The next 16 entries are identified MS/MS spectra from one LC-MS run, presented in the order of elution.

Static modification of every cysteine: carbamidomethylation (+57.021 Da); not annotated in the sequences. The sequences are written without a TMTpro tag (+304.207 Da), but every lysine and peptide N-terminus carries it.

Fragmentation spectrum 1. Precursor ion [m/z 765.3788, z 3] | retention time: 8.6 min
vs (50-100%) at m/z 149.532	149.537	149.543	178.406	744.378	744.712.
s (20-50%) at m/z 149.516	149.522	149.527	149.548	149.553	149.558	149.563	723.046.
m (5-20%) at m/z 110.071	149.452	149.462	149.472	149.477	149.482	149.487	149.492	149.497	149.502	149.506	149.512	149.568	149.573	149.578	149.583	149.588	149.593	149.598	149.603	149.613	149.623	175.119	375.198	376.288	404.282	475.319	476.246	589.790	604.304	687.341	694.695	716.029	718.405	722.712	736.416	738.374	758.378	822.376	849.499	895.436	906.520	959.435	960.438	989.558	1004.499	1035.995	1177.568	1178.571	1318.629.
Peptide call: VASSSLGM[+15.9949]GPQHAM[+15.9949]QTAER
Match confidence: 0.90
Elemental formula: C87[13C]7H157N27[15N]2O33S2
Monoisotopic mass: 2293.1116 Da
Mass error: +1.3 ppm
Explained intensity: 19%
Cleavages seen: 11 of 18
Protein: DNA topoisomerase 3-beta-1 (TOP3B, O95985)
Organism: Homo sapiens
Peak annotations:
  110.071 imm. H
  175.119 y1
  375.198 y3
  376.288 a1
  404.282 b1
  475.319 b2
  476.246 y4
  604.304 y5
  687.341 y6-CH4SO
  718.405 b5-H2O
  736.416 b5
  758.378 y7-CH4SO
  822.376 y7
  849.499 b6
  895.436 y8-CH4SO
  906.520 b7
  959.435 y8
  960.438 y8 isotope
  989.558 b8-CH4SO
  1177.568 y11-CH4SO
  1178.571 y11-CH4SO isotope

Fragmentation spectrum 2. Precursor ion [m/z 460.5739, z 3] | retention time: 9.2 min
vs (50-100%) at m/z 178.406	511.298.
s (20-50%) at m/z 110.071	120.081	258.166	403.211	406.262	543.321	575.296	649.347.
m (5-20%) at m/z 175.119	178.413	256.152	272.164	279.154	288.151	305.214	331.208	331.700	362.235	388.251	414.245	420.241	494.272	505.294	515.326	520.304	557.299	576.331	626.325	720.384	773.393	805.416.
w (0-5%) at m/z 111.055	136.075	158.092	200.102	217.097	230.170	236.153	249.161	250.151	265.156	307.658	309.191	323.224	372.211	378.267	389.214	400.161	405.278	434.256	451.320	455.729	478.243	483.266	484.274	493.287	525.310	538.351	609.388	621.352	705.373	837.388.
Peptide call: THFDPM[+15.9949]GVR
Match confidence: 0.99
Elemental formula: C54[13C]7H95N15[15N]2O17S
Monoisotopic mass: 1378.6988 Da
Mass error: +0.8 ppm
Explained intensity: 58%
Cleavages seen: 6 of 8
Protein: tRNA (guanine(27)-N(2))-dimethyltransferase (TRMT1L, Q7Z2T5)
Organism: Homo sapiens
Peak annotations:
  110.071 imm. H
  120.081 imm. F
  158.092 y1-NH3
  175.119 y1
  256.152 y5-CH4SO++
  272.164 b2++
  288.151 y5++
  305.214 whole tag
  331.208 y3
  378.267 a1
  400.161 internal HFD
  403.211 b4++
  406.262 b1
  414.245 y4-CH4SO
  478.243 y4
  511.298 y5-CH4SO
  515.326 a2
  525.310 b2-H2O
  543.321 b2
  575.296 y5
  626.325 y6-CH4SO
  773.393 y7-CH4SO
  805.416 b4
  837.388 y7

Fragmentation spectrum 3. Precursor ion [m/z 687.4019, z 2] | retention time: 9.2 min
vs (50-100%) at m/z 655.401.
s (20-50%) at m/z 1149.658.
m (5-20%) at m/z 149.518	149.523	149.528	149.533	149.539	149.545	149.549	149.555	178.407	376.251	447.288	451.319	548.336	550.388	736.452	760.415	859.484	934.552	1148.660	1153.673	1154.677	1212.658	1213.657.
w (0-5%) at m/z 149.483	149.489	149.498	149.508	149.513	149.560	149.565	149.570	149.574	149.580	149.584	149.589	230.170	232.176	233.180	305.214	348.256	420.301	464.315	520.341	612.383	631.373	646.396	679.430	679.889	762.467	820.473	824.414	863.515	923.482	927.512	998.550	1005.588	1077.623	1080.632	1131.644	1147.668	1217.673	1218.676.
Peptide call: AATM[+15.9949]EVK
Match confidence: 0.90
Elemental formula: C47[13C]14H106N10[15N]4O18S
Monoisotopic mass: 1372.7881 Da
Mass error: +0.8 ppm
Explained intensity: 43%
Cleavages seen: 6 of 6
Protein: Epiplakin (EPPK1, P58107)
Organism: Homo sapiens
Peak annotations:
  305.214 whole tag
  348.256 a1
  376.251 b1
  447.288 b2
  451.319 y1
  520.341 a3
  548.336 b3
  550.388 y2
  631.373 b4-CH4SO
  655.401 p-CH4SO++
  679.430 y3
  760.415 b5-CH4SO
  762.467 y4-CH4SO
  824.414 b5
  859.484 b6-CH4SO
  863.515 y5-CH4SO
  923.482 b6
  927.512 y5
  934.552 y6-CH4SO
  998.550 y6

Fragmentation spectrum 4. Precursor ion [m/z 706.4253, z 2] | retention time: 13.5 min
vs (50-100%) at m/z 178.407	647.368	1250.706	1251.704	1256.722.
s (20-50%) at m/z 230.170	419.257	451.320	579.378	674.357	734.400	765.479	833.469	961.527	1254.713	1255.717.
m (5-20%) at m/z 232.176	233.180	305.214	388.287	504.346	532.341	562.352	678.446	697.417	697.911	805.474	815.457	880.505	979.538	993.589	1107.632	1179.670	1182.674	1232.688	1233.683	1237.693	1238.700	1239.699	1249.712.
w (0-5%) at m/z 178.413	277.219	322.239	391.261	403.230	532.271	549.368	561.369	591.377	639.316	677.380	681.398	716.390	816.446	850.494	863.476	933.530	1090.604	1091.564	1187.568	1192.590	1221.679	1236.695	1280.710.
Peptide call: NLDSVQK
Match confidence: 0.99
Elemental formula: C49[13C]14H108N12[15N]4O19
Monoisotopic mass: 1410.8328 Da
Mass error: +2.3 ppm
Explained intensity: 41%
Cleavages seen: 6 of 6
Protein: Elongin-A (ELOA, Q14241)
Organism: Homo sapiens
Peak annotations:
  305.214 whole tag
  391.261 a1
  419.257 b1
  451.320 y1
  504.346 a2
  532.341 b2
  561.369 y2-H2O
  562.352 y2-NH3
  579.378 y2
  647.368 b3
  678.446 y3
  697.417 p-H2O++
  697.911 p-NH3++
  716.390 b4-H2O
  734.400 b4
  765.479 y4
  805.474 a5
  815.457 b5-H2O
  816.446 b5-NH3
  833.469 b5
  863.476 y5-NH3
  880.505 y5
  933.530 a6
  961.527 b6
  993.589 y6

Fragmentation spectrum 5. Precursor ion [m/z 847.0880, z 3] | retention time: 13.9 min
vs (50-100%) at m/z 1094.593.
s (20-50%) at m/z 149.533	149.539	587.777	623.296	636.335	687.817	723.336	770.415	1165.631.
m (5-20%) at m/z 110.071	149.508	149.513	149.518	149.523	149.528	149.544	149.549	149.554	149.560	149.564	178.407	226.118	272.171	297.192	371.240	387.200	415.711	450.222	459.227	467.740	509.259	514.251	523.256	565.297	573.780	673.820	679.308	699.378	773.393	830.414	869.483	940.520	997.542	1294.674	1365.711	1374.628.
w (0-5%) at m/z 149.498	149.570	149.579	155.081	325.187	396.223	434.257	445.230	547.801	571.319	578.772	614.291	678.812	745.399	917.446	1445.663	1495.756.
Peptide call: EMAHGSQEAEAPGAVAGAAEVPR
Match confidence: 0.99
Elemental formula: C100[13C]7H172N30[15N]2O37S
Monoisotopic mass: 2538.2457 Da
Mass error: -1.4 ppm
Explained intensity: 74%
Cleavages seen: 19 of 22
Protein: NudC domain-containing protein 3 (NUDCD3, Q8IVD9)
Organism: Homo sapiens
Peak annotations:
  110.071 imm. H
  155.081 internal PG
  226.118 internal APG
  272.171 y2
  325.187 internal PGAV
  371.240 y3
  387.200 b4++
  396.223 internal PGAVA
  415.711 b5++
  434.257 b1
  450.222 b6-H2O++
  459.227 b6++
  514.251 b7-H2O++
  523.256 b7++
  547.801 y12++
  565.297 b2
  571.319 y5
  578.772 b8-H2O++
  587.777 b8++
  614.291 b9-H2O++
  623.296 b9++
  636.335 b3
  678.812 b10-H2O++
  679.308 b10-NH3++
  687.817 b10++
  699.378 y7
  723.336 b11++
  745.399 a4
  770.415 y8
  773.393 b4
  830.414 b5
  869.483 y9
  917.446 b6
  940.520 y10
  997.542 y11
  1094.593 y12
  1165.631 y13
  1294.674 y14
  1365.711 y15
  1374.628 b10
  1445.663 b11

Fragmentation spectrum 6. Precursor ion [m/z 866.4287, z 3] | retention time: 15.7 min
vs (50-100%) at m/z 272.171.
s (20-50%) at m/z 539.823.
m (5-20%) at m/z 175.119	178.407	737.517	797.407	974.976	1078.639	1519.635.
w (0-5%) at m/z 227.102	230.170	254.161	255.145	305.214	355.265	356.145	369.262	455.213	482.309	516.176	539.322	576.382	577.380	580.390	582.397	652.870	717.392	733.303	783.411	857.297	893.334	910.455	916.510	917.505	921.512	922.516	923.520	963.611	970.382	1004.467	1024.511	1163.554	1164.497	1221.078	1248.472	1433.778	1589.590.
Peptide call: KPEDPEECPEEVYDPR
Match confidence: 0.99
Elemental formula: C100[13C]14H175N23[15N]4O39S
Monoisotopic mass: 2596.2612 Da
Mass error: +1.2 ppm
Explained intensity: 80%
Cleavages seen: 11 of 15
Protein: PSME3-interacting protein (PSME3IP1, Q9GZU8)
Organism: Homo sapiens
Peak annotations:
  175.119 y1
  227.102 internal PE
  254.161 y2-H2O
  255.145 y2-NH3
  272.171 y2
  305.214 whole tag
  356.145 internal PEE
  369.262 b1++
  455.213 internal PEEV
  482.309 b3++
  516.176 internal PEEC
  539.823 b4++
  652.870 b6++
  717.392 b7++
  733.303 internal PEEVYD
  737.517 b1
  797.407 b8++
  910.455 b10++
  963.611 b3
  974.976 b11++
  1004.467 y8
  1024.511 b12++
  1078.639 b4
  1163.554 b14++
  1164.497 y9
  1433.778 b7
  1519.635 y12

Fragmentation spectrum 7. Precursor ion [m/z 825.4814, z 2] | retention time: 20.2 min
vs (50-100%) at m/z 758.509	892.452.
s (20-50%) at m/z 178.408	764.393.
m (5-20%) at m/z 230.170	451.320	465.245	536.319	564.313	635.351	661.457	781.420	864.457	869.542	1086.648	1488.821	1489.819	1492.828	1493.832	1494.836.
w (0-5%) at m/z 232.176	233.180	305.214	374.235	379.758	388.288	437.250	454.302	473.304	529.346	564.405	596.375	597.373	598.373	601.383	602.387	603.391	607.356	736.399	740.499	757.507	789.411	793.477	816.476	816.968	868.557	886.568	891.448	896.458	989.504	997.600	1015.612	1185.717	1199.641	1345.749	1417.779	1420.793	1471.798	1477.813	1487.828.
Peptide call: CVAEQPPLK
Match confidence: 0.99
Elemental formula: C61[13C]14H126N14[15N]4O20S
Monoisotopic mass: 1648.9468 Da
Mass error: +0.9 ppm
Explained intensity: 71%
Cleavages seen: 8 of 8
Protein: Genetic suppressor element 1 (GSE1, Q14687)
Organism: Homo sapiens
Peak annotations:
  305.214 whole tag
  379.758 y4++
  437.250 a1
  451.320 y1
  465.245 b1
  536.319 a2
  564.313 b2
  564.405 y2
  607.356 a3
  635.351 b3
  661.457 y3
  736.399 a4
  740.499 y4-H2O
  758.509 y4
  764.393 b4
  816.476 p-H2O++
  816.968 p-NH3++
  864.457 a5
  869.542 y5-NH3
  886.568 y5
  892.452 b5
  989.504 b6
  997.600 y6-H2O
  1015.612 y6
  1086.648 y7
  1185.717 y8
  1199.641 b8

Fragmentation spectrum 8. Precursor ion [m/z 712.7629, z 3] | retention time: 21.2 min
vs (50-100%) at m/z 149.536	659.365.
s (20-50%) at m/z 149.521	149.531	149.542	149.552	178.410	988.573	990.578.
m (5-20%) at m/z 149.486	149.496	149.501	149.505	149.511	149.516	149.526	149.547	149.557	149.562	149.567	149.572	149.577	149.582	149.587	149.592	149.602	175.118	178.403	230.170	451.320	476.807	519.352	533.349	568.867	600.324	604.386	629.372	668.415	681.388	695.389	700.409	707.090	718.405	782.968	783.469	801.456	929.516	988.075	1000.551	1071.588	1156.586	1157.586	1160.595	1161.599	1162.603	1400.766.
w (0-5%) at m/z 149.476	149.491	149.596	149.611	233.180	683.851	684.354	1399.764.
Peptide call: KGTGIAAQTAGIAAAAR
Match confidence: 0.90
Elemental formula: C80[13C]14H164N24[15N]4O27
Monoisotopic mass: 2135.2672 Da
Mass error: -0.1 ppm
Explained intensity: 15%
Cleavages seen: 10 of 16
Protein: Small ribosomal subunit protein uS11m (MRPS11, P82912)
Organism: Homo sapiens
Peak annotations:
  175.118 y1
  476.807 b4++
  533.349 b5++
  568.867 b6++
  604.386 b7++
  629.372 y7
  668.415 b8++
  700.409 y8
  707.090 p-NH3+++
  782.968 b11++
  783.469 b11++ isotope
  801.456 y9
  929.516 y10
  1000.551 y11
  1071.588 y12
  1399.764 y16
  1400.766 y16 isotope

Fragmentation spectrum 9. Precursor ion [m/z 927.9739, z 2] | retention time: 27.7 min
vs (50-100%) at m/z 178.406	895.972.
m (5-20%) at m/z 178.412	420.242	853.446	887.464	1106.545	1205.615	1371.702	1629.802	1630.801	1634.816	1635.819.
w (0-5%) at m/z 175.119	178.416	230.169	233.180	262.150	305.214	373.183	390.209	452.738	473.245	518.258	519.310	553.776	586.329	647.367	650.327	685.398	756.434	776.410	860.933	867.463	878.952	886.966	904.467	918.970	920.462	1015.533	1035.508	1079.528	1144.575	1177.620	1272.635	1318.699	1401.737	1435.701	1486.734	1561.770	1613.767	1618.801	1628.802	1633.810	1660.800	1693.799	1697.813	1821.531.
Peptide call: DVQEQMAVLM[+15.9949]QSR
Match confidence: 0.99
Elemental formula: C70[13C]7H132N20[15N]2O26S2
Monoisotopic mass: 1853.9300 Da
Mass error: +1.7 ppm
Explained intensity: 55%
Cleavages seen: 12 of 12
Protein: Rab GTPase-binding effector protein 1 (RABEP1, Q15276)
Organism: Homo sapiens
Peak annotations:
  175.119 y1
  262.150 y2
  305.214 whole tag
  373.183 y3-NH3
  390.209 y3
  420.242 b1
  473.245 y4-CH4SO
  519.310 b2
  586.329 y5-CH4SO
  647.367 b3
  650.327 y5
  685.398 y6-CH4SO
  756.434 y7-CH4SO
  776.410 b4
  895.972 p-CH4SO++
  904.467 b5
  918.970 p-H2O++
  1015.533 y9-CH4SO
  1035.508 b6
  1079.528 y9
  1106.545 b7
  1144.575 y10-CH4SO
  1177.620 a8
  1205.615 b8
  1272.635 y11-CH4SO
  1318.699 b9
  1371.702 y12-CH4SO
  1401.737 b10-CH4SO
  1435.701 y12

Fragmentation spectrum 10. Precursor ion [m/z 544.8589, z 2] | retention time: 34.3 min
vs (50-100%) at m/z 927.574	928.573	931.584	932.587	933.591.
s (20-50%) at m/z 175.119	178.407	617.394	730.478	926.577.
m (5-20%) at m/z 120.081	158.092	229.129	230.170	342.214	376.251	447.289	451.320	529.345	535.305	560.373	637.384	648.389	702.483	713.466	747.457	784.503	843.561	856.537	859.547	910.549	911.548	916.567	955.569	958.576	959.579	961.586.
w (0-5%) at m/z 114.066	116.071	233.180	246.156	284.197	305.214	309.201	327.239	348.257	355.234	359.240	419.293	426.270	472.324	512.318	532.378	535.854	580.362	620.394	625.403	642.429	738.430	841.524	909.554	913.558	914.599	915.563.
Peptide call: AAIGLLAR
Match confidence: 0.99
Elemental formula: C43[13C]7H90N12[15N]2O12
Monoisotopic mass: 1087.7038 Da
Mass error: -0.5 ppm
Explained intensity: 28%
Cleavages seen: 7 of 7
Protein: Adenine phosphoribosyltransferase (APRT, P07741)
Organism: Homo sapiens
Peak annotations:
  158.092 y1-NH3
  175.119 y1
  229.129 y2-NH3
  246.156 y2
  284.197 internal IGL
  305.214 whole tag
  342.214 y3-NH3
  348.257 a1
  355.234 internal AIGL
  359.240 y3
  376.251 b1
  419.293 a2
  447.289 b2
  472.324 y4
  512.318 y5-NH3
  529.345 y5
  532.378 a3
  535.854 p-H2O++
  560.373 b3
  617.394 b4
  625.403 y6-NH3
  642.429 y6
  702.483 a5
  713.466 y7
  730.478 b5
  843.561 b6
  914.599 b7
Further peaks fit a co-eluting peptide: TEIVFTGEK, 3+, precursor 544.66. Ions: y1 451.320, b2 535.305, y2 580.362, y3 637.384, b3 648.389, y4 738.430, b4 747.457

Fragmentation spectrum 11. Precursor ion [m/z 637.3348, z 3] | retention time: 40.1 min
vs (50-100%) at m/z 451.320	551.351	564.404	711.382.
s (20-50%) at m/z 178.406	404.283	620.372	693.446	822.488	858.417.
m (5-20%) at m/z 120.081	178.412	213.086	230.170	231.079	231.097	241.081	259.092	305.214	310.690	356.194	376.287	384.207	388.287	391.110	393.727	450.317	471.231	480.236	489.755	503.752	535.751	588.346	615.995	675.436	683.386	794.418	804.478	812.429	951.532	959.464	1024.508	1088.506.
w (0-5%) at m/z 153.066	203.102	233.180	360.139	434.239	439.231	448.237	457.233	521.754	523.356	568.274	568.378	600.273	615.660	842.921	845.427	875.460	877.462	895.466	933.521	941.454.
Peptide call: VFCM[+15.9949]TEEELK
Match confidence: 0.99
Elemental formula: C71[13C]14H138N14[15N]4O26S2
Monoisotopic mass: 1908.9822 Da
Mass error: +0.2 ppm
Explained intensity: 67%
Cleavages seen: 9 of 9
Protein: Actin-histidine N-methyltransferase (SETD3, Q86TU7)
Organism: Homo sapiens
Peak annotations:
  120.081 imm. F
  203.102 internal TE-CO
  213.086 internal TE-H2O
  231.097 internal TE
  241.081 internal EE-H2O
  259.092 internal EE
  305.214 whole tag
  360.139 internal TEE
  376.287 a1
  404.283 b1
  451.320 y1
  523.356 a2
  551.351 b2
  564.404 y2
  675.436 y3-H2O
  683.386 a3
  693.446 y3
  711.382 b3
  794.418 b4-CH4SO
  804.478 y4-H2O
  822.488 y4
  858.417 b4
  895.466 b5-CH4SO
  933.521 y5-H2O
  941.454 b5-H2O
  951.532 y5
  959.464 b5
  1024.508 b6-CH4SO
  1088.506 b6

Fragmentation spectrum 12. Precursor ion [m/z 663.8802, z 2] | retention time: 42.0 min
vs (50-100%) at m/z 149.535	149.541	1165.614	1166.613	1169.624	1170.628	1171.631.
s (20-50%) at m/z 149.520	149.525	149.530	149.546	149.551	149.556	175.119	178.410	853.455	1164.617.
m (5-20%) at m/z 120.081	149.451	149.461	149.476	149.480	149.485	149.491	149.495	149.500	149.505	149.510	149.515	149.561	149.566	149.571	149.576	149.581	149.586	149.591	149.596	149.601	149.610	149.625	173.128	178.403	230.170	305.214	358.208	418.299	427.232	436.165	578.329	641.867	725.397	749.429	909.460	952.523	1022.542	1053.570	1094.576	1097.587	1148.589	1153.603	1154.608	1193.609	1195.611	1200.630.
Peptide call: LCFQVTVR
Match confidence: 0.90
Elemental formula: C53[13C]7H100N14[15N]2O15S
Monoisotopic mass: 1325.7450 Da
Mass error: +0.6 ppm
Explained intensity: 13%
Cleavages seen: 7 of 7
Protein: Transcription factor p65 (RELA, Q04206)
Organism: Homo sapiens
Peak annotations:
  120.081 imm. F
  175.119 y1
  305.214 whole tag
  358.208 y3-NH3
  418.299 b1
  578.329 b2
  725.397 b3
  749.429 y6
  853.455 b4
  909.460 y7
  952.523 b5
  1053.570 b6

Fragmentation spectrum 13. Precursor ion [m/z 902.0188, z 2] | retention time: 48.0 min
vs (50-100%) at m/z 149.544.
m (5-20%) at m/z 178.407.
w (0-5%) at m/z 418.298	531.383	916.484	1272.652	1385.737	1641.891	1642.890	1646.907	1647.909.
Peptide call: LLLQDSQNVEALR
Match confidence: 0.90
Elemental formula: C72[13C]7H136N20[15N]2O25
Monoisotopic mass: 1802.0223 Da
Mass error: +0.4 ppm
Explained intensity: 7%
Cleavages seen: 3 of 12
Protein: Tetratricopeptide repeat protein 21B (TTC21B, Q7Z4L5)
Organism: Homo sapiens
Peak annotations:
  418.298 b1
  531.383 b2
  916.484 y8
  1272.652 y11
  1385.737 y12

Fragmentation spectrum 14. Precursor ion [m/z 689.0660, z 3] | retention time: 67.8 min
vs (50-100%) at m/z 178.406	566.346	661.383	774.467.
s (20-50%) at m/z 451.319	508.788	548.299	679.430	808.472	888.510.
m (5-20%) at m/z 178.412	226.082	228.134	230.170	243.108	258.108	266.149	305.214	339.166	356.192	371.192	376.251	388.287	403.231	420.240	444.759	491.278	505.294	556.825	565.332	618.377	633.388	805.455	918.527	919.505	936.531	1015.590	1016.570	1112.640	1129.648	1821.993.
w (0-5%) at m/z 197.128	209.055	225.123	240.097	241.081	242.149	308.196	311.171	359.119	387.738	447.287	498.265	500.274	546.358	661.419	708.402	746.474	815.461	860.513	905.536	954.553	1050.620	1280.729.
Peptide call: DAGLLNQLQELDK
Match confidence: 0.99
Elemental formula: C78[13C]14H155N19[15N]4O29
Monoisotopic mass: 2064.1712 Da
Mass error: +2.4 ppm
Explained intensity: 59%
Cleavages seen: 12 of 12
Protein: Dapper homolog 1 (DACT1, Q9NYF0)
Organism: Homo sapiens
Peak annotations:
  228.134 internal LN
  240.097 internal QE-H2O
  242.149 internal QL
  243.108 internal NQ
  258.108 internal QE
  305.214 whole tag
  356.192 internal LNQ
  371.192 internal LQE
  420.240 b1
  451.319 y1
  491.278 b2
  548.299 b3
  566.346 y2
  633.388 a4
  661.383 b4
  661.419 y3-H2O
  679.430 y3
  746.474 a5
  774.467 b5
  808.472 y4
  860.513 a6
  888.510 b6
  918.527 y5-H2O
  919.505 y5-NH3
  936.531 y5
  1016.570 b7
  1129.648 b8

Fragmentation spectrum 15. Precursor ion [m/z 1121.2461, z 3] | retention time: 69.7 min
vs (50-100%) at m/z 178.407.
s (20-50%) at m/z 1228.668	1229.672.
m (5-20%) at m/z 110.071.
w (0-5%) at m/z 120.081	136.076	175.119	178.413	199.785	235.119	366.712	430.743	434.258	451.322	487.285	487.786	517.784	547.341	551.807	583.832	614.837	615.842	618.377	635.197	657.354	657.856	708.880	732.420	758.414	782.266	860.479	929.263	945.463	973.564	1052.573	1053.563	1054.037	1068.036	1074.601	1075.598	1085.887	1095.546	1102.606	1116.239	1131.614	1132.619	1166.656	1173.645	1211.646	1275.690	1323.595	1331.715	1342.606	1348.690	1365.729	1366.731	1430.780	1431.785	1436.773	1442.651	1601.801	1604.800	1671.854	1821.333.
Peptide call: ELANQLEATGVTCYAAHPGPVNSELFLR
Match confidence: 0.99
Elemental formula: C142[13C]7H234N38[15N]2O46S
Monoisotopic mass: 3360.7097 Da
Mass error: +2.0 ppm
Explained intensity: 43%
Cleavages seen: 16 of 27
Protein: Dehydrogenase/reductase SDR family member 13 (DHRS13, Q6UX07)
Organism: Homo sapiens
Peak annotations:
  110.071 imm. H
  120.081 imm. F
  136.076 imm. Y
  175.119 y1
  434.258 b1
  547.341 b2
  614.837 y11++
  618.377 b3
  732.420 b4
  860.479 b5
  973.564 b6
  1074.601 y9
  1102.606 b7
  1131.614 y10
  1132.619 y10 isotope
  1173.645 b8
  1211.646 y11-NH3
  1228.668 y11
  1229.672 y11 isotope
  1331.715 b10
  1348.690 y12-NH3
  1365.729 y12
  1366.731 y12 isotope
  1430.780 b11
  1431.785 b11 isotope
  1436.773 y13

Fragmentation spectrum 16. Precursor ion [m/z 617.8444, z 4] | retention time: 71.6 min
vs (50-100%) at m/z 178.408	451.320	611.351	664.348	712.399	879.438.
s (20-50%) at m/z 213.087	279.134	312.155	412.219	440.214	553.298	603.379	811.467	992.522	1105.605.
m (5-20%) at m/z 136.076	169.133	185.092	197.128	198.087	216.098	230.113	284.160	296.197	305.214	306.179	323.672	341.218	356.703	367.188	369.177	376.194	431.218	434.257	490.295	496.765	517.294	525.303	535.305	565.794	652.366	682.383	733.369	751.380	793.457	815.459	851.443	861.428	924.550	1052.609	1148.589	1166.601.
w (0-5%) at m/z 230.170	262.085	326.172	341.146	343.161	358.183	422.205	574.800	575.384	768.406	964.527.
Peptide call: ETESQLLPDVGAIVTCK
Match confidence: 0.99
Elemental formula: C95[13C]14H184N22[15N]4O35S
Monoisotopic mass: 2467.3489 Da
Mass error: -0.2 ppm
Explained intensity: 71%
Cleavages seen: 13 of 16
Protein: Exosome complex component CSL4 (EXOSC1, Q9Y3B2)
Organism: Homo sapiens
Peak annotations:
  185.092 internal PD-CO
  198.087 internal SQ-H2O
  213.087 internal PD
  216.098 internal SQ
  262.085 internal TC
  305.214 whole tag
  306.179 y2++
  312.155 internal PDV
  326.172 internal LPD
  341.218 internal VGAI
  343.161 internal DVGA
  356.703 y3++
  369.177 internal PDVG
  434.257 b1
  440.214 internal PDVGA
  451.320 y1
  517.294 b2-H2O
  535.305 b2
  553.298 internal PDVGAI
  611.351 y2
  664.348 b3
  682.383 y10++
  712.399 y3
  733.369 b4-H2O
  751.380 b4
  793.457 y4-H2O
  811.467 y4
  851.443 a5
  861.428 b5-H2O
  879.438 b5
  924.550 y5
  964.527 a6
  992.522 b6
  1052.609 y7
  1105.605 b7

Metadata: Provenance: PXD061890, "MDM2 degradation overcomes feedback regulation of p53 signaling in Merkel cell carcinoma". Material from Homo sapiens was analysed. The protease here was trypsin. Peptides were fragmented with HCD and the spectra were recorded on Orbitrap Fusion Lumos.